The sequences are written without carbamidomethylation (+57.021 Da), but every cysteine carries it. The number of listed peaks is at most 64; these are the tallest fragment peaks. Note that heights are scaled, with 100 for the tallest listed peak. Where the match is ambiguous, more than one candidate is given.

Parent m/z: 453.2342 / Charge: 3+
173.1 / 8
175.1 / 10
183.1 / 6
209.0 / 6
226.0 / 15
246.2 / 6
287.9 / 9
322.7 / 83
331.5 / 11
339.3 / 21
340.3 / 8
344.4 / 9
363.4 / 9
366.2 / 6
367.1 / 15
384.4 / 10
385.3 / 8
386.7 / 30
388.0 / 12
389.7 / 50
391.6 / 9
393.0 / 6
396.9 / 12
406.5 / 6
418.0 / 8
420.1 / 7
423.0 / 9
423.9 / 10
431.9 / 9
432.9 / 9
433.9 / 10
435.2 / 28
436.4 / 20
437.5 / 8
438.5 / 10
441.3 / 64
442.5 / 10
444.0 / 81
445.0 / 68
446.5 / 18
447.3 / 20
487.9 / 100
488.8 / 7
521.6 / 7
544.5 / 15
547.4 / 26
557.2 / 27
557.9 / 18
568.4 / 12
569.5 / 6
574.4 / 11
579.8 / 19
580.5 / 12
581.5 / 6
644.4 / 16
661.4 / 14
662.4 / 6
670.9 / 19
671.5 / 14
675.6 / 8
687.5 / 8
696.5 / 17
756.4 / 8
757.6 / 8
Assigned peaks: 175.1: y1, 183.1: b2-NH3, 322.7: y6 2+, 366.2: b4-H2O, 384.4: b4, 386.7: y7 2+, 406.5: b8 2+, 444.0: y8 2+, 487.9: y9 2+, 544.5: y10 2+, 547.4: y5, 579.8: y11 2+, 644.4: y6
Peptide call: QAAISDKPPGSMR
Match confidence: 99%
Could also be: none in contention
Precursor mass error: -0.9 ppm
Intensity explained: 36%
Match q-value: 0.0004
Order taken from the database: Q1-A2, P9-M12

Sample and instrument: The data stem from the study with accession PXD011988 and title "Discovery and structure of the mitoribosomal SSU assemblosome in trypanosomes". Organism: Trypanosoma brucei brucei TREU927. Experimental condition: strain: TREU927; material: affinity-purified mitoribosomal small subunit assembly intermediate. The protease used was trypsin. Acquired on LTQ Orbitrap Elite. Fragment tolerance: 0.5 m/z.